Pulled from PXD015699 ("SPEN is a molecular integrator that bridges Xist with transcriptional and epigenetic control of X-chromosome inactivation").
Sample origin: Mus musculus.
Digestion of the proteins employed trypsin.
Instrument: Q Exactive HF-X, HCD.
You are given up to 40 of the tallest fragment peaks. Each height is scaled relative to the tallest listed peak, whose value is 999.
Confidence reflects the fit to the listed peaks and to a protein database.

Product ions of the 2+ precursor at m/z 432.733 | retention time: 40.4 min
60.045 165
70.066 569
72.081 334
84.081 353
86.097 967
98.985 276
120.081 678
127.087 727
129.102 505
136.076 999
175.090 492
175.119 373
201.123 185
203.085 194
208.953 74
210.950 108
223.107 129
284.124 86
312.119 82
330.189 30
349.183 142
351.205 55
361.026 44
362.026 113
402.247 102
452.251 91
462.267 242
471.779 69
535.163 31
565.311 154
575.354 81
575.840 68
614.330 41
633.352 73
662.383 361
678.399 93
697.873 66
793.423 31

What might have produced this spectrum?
{"AMSLLSSR": "99%"}

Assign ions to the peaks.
[(86.10, "immonium L/I"), (175.09, "a2"), (175.12, "y1"), (662.38, "y6"), (462.27, "y4"), (203.09, "b2"), (60.05, "immonium S"), (349.18, "y3"), (575.35, "y5"), (793.42, "y7")]

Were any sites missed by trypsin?
None were missed.